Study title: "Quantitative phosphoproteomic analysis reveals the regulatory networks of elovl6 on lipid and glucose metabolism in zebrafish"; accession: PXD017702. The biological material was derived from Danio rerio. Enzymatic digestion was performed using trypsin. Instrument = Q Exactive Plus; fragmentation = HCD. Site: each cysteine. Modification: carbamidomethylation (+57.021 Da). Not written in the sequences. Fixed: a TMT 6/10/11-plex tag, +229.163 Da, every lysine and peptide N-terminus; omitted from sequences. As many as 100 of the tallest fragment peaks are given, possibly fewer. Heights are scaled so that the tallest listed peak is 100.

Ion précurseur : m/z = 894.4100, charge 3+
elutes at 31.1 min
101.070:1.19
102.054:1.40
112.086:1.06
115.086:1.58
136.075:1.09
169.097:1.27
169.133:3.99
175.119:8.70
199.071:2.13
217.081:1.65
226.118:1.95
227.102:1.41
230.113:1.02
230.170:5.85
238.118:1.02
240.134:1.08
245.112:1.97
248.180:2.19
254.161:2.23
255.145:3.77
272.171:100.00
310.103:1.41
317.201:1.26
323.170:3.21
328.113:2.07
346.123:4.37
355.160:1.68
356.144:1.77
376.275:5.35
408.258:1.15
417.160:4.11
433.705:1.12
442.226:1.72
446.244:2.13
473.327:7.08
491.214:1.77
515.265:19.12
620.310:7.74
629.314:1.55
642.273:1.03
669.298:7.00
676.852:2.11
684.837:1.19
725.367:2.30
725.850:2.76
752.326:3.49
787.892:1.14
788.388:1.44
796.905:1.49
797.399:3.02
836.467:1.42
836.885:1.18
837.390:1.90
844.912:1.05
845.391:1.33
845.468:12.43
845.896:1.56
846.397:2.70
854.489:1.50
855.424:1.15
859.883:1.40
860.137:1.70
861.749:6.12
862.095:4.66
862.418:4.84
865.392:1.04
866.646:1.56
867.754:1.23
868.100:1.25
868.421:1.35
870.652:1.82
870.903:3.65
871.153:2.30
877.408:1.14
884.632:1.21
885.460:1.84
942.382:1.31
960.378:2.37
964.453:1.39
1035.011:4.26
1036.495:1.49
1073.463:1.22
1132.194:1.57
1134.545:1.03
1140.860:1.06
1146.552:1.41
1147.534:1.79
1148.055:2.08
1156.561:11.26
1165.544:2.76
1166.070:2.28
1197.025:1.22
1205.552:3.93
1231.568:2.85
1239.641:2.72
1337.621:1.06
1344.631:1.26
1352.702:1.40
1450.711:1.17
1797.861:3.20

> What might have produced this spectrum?
SES[+79.9663]PRDLQDIPEESETATDPR
Confidence: 99%
Alternatives: none close

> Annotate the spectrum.
101.070 [Q immonium]; 102.054 [E immonium]; 112.086 [R-NH3 immonium]; 175.119 [y1]; 199.071 [internal ES-H2O]; 217.081 [internal ES]; 227.102 [internal PE]; 230.170 [tag ion]; 254.161 [y2-H2O]; 255.145 [y2-NH3]; 272.171 [y2]; 317.201 [b1]; 328.113 [internal EES-H2O]; 346.123 [internal EES]; 356.144 [internal PEE]; 433.705 [b5 2+]; 442.226 [b6-H3PO4 2+]; 446.244 [b2]; 491.214 [b6 2+]; 515.265 [b3-H3PO4]; 620.310 [b9-H3PO4 2+]; 669.298 [b9 2+]; 676.852 [b10-H3PO4 2+]; 725.367 [b11-H3PO4 2+]; 725.850 [b10 2+]; 861.749 [p-H3PO4 3+]; 1035.011 [y18 2+]; 1156.561 [b19-H3PO4 2+]; 1197.025 [b19-NH3 2+]; 1205.552 [b19 2+]; 1231.568 [y11]; 1239.641 [b9-H3PO4]; 1344.631 [y12]; 1352.702 [b10-H3PO4]